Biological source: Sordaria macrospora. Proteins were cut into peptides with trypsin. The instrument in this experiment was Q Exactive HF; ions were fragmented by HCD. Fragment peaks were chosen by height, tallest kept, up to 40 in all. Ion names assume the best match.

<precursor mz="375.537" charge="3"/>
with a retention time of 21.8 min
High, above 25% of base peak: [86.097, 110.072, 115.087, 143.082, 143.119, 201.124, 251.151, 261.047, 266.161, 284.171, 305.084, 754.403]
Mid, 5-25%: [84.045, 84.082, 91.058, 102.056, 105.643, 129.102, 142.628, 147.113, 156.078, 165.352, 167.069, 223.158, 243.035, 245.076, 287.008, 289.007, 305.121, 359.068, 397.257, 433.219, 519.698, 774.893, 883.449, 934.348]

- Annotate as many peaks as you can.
  147.113 y1; 284.171 y2; 397.257 y3; 754.403 y6; 883.449 y7; 143.082 b2; 129.102 y1-H2O; 266.161 y2-H2O; 433.219 y7-H2O++; 115.087 a2; 223.158 internal-LH-CO; 245.076 internal-ED; 251.151 internal-LH; 84.045 imm. E-H2O; 84.082 imm. K-NH3; 86.097 imm. L/I; 102.056 imm. E; 110.072 imm. H

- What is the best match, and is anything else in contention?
  AAVEDELLHK
Confidence: confident, 99%